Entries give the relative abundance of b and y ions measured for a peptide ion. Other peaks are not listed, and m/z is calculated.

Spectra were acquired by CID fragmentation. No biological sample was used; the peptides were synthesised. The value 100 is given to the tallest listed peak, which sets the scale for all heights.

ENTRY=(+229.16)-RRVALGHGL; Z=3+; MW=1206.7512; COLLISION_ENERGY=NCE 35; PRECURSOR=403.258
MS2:
[666.393,2] "y7", [538.836,40] "b8++", [510.325,100] "b7++",
[496.288,26] "y5", [441.795,25] "b6++", [413.285,5] "b5++",
[411.751,2] "y8++", [386.271,6] "b1", [383.204,5] "y4",
[356.743,2] "b4++", [326.182,11] "y3", [321.224,1] "b3++",
[271.690,4] "b2++", [189.123,16] "y2", [132.102,3] "y1"

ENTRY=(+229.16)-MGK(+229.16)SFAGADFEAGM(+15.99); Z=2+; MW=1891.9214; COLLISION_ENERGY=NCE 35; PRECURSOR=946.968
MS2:
[1599.824,3] "b11", [1532.725,1] "y13", [1470.781,3] "b10",
[1323.713,10] "b9", [1208.686,4] "b8", [1137.649,3] "b7",
[1118.446,7] "y11", [1080.628,9] "b6", [1009.591,5] "b5",
[884.345,8] "y9", [864.445,62] "b13++", [862.522,4] "b4",
[835.934,68] "b12++", [813.308,3] "y8", [800.416,100] "b11++",
[775.490,11] "b3", [766.866,1] "y13++", [738.356,2] "y12++",
[735.894,19] "b10++", [685.250,11] "y6", [662.360,60] "b9++",
[604.847,8] "b8++", [570.223,6] "y5", [569.328,3] "b7++",
[361.211,2] "b1"

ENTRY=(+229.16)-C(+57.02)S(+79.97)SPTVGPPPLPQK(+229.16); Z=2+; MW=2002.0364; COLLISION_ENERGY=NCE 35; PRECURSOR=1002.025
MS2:
[1627.775,3] "b13", [1499.717,1] "b12", [1446.852,8] "y12",
[1402.664,10] "b11", [1359.820,15] "y11", [1262.767,2] "y10",
[1161.719,4] "y9", [1095.474,2] "b8", [1062.651,56] "y8",
[1005.629,4] "y7", [941.400,18] "b6", [908.577,100] "y6",
[842.332,3] "b5", [811.524,10] "y5", [741.284,3] "b4",
[714.471,3] "y4", [644.231,2] "b3", [601.387,47] "y3",
[557.199,3] "b2", [504.334,1] "y2", [390.201,5] "b1",
[376.276,14] "y1"

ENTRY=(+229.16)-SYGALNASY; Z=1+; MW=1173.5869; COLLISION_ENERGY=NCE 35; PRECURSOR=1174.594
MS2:
[993.520,86] "b8", [906.488,100] "b7", [858.399,7] "y8",
[835.451,87] "b6", [721.408,52] "b5", [608.324,42] "b4",
[537.287,19] "b3", [480.266,12] "b2"

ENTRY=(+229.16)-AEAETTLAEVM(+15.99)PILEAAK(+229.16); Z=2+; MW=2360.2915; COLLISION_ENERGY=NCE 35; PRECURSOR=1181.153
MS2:
[1986.030,5] "b17", [1932.056,2] "y16", [1914.993,2] "b16",
[1861.019,3] "y15", [1843.956,8] "b15", [1731.976,7] "y14",
[1714.913,5] "b14", [1630.929,8] "y13", [1601.829,5] "b13",
[1529.881,10] "y12", [1416.797,29] "y11", [1391.693,41] "b11",
[1345.760,22] "y10", [1244.657,90] "b10", [1216.717,26] "y9",
[1145.589,76] "b9", [1117.649,45] "y8", [1016.546,67] "b8",
[970.613,100] "y7", [945.509,56] "b7", [873.561,4] "y6",
[832.425,34] "b6", [815.968,4] "y13++", [760.477,17] "y5",
[731.377,20] "b5", [647.393,15] "y4", [630.330,25] "b4",
[518.350,21] "y3", [501.287,7] "b3", [447.313,9] "y2",
[430.250,11] "b2", [376.276,11] "y1"

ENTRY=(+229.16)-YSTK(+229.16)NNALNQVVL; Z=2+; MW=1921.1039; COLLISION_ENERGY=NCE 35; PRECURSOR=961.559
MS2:
[1529.885,1] "y12", [1464.821,1] "b9", [1350.778,4] "b8",
[1237.694,3] "b7", [1166.657,2] "b6", [1052.614,1] "b5",
[938.571,3] "b4", [896.012,54] "b12++", [846.478,100] "b11++",
[796.943,81] "b10++", [732.914,15] "b9++", [675.893,7] "b8++",
[619.351,6] "b7++", [583.832,2] "b6++", [393.234,1] "b1"

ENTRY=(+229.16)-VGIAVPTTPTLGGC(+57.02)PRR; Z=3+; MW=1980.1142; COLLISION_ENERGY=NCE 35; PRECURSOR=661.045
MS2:
[1312.679,4] "y12", [1215.626,1] "y11", [1166.698,3] "b10",
[1114.579,1] "y10", [1013.531,17] "y9", [968.598,23] "b8",
[916.478,3] "y8", [904.009,31] "b16++", [867.550,14] "b7",
[826.949,53] "y16++", [815.430,4] "y7", [798.438,19] "y15++",
[766.502,3] "b6", [741.896,24] "y14++", [706.377,10] "y13++",
[702.346,14] "y6", [669.450,100] "b5", [645.325,26] "y5",
[608.317,1] "y11++", [588.303,3] "y4", [570.381,78] "b4",
[557.793,9] "y10++", [507.269,51] "y9++", [499.344,28] "b3",
[458.743,3] "y8++", [428.273,5] "y3", [408.219,6] "y7++",
[386.260,12] "b2", [351.677,4] "y6++", [329.239,17] "b1",
[323.166,3] "y5++", [294.655,3] "y4++"

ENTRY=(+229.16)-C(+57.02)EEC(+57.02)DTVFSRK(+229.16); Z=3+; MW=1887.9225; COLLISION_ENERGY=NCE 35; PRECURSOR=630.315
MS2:
[1123.460,2] "b7", [1024.391,2] "b6", [923.344,26] "b5",
[808.317,2] "b4", [766.477,12] "y4", [757.334,4] "b10++",
[750.372,8] "y10++", [685.850,6] "y9++", [648.286,5] "b3",
[621.329,4] "y8++", [541.314,2] "y7++", [532.377,1] "y2",
[519.243,4] "b2", [483.800,100] "y6++", [433.276,2] "y5++",
[390.201,2] "b1", [376.276,5] "y1"

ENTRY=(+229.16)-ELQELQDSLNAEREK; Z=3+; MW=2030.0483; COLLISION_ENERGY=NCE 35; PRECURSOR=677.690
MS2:
[1285.684,1] "b9", [1189.581,6] "y10", [1172.600,10] "b8",
[1085.568,16] "b7", [1061.522,19] "y9", [970.541,13] "b6",
[946.495,17] "y8", [942.979,12] "b14++", [878.457,16] "b13++",
[859.463,16] "y7", [842.482,52] "b5", [836.929,5] "y14++",
[780.387,2] "y13++", [746.379,49] "y6", [729.398,100] "b4",
[716.357,4] "y12++", [651.836,19] "y11++", [632.336,28] "y5",
[600.355,43] "b3", [595.294,7] "y10++", [561.299,18] "y4",
[531.265,10] "y9++", [473.751,23] "y8++", [472.297,12] "b2",
[432.257,19] "y3", [430.235,5] "y7++", [373.693,2] "y6++",
[359.213,6] "b1", [316.672,2] "y5++", [276.155,2] "y2"

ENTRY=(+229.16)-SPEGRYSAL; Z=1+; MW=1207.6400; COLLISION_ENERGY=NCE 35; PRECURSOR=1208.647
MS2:
[1077.553,37] "b8", [1006.516,11] "b7", [919.484,7] "b6",
[892.452,30] "y8", [795.400,2] "y7", [756.420,27] "b5",
[666.357,100] "y6", [609.336,3] "y5", [600.319,4] "b4",
[543.298,12] "b3"

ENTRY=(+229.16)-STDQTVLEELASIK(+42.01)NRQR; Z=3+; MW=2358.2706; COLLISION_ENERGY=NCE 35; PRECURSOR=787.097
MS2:
[1416.742,12] "b11", [1385.750,1] "y11", [1345.705,4] "b10",
[1256.707,3] "y10", [1232.621,19] "b9", [1127.664,2] "y9",
[1103.578,31] "b8", [1093.087,58] "b17++", [1029.057,16] "b16++",
[1022.045,23] "y17++", [1014.580,7] "y8", [974.536,19] "b7",
[971.521,12] "y16++", [951.007,1] "b15++", [943.543,7] "y7",
[914.008,100] "y15++", [893.985,2] "b14++", [861.452,52] "b6",
[856.511,5] "y6", [849.979,8] "y14++", [799.455,7] "y13++",
[762.383,26] "b5", [749.920,14] "y12++", [743.427,11] "y5",
[693.378,7] "y11++", [661.335,11] "b4", [628.857,50] "y10++",
[573.322,3] "y4", [564.336,24] "y9++", [533.277,47] "b3",
[507.794,5] "y8++", [472.275,4] "y7++", [459.279,1] "y3",
[428.759,2] "y6++", [418.250,5] "b2", [372.217,11] "y5++",
[317.202,3] "b1", [303.178,3] "y2", [287.164,1] "y4++",
[230.143,7] "y3++"

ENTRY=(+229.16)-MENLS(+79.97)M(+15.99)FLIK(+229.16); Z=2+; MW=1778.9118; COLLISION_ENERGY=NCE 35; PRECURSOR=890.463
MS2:
[1404.651,33] "b9", [1291.567,17] "b8", [1290.673,10] "y8",
[1178.482,9] "b7", [1176.630,7] "y7", [1063.546,10] "y6",
[1031.414,4] "b6", [896.548,12] "y5", [749.512,26] "y4",
[717.380,36] "b4", [710.361,3] "y9++", [645.840,6] "y8++",
[604.296,23] "b3", [602.444,26] "y3", [588.819,4] "y7++",
[532.277,3] "y6++", [490.253,35] "b2", [489.360,36] "y2",
[448.777,3] "y5++", [376.276,100] "y1", [361.211,10] "b1"

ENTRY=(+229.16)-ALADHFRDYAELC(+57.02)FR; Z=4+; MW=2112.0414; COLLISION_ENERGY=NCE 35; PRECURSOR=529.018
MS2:
[958.445,2] "y7", [896.438,1] "b13++", [816.423,6] "b12++",
[814.867,1] "y12++", [795.382,2] "y6", [759.881,41] "b11++",
[757.354,6] "y11++", [724.345,17] "y5", [695.359,19] "b10++",
[688.824,19] "y10++", [659.841,12] "b9++", [646.984,2] "b14+++",
[615.290,5] "y9++", [604.954,1] "y14+++", [600.355,29] "b4",
[597.961,3] "b13+++", [595.302,40] "y4", [578.309,9] "b8++",
[567.260,3] "y13+++", [544.617,25] "b12+++", [543.581,4] "y12+++",
[520.796,25] "b7++", [506.923,100] "b11+++", [505.238,2] "y11+++",
[485.328,6] "b3", [482.218,53] "y3", [463.909,54] "b10+++",
[442.745,1] "b6++", [440.230,26] "b9+++", [414.291,4] "b2",
[385.875,32] "b8+++", [369.211,13] "b5++", [362.676,1] "y5++",
[347.533,2] "b7+++", [322.187,15] "y2", [301.207,1] "b1",
[298.155,7] "y4++", [241.613,3] "y3++", [175.119,2] "y1"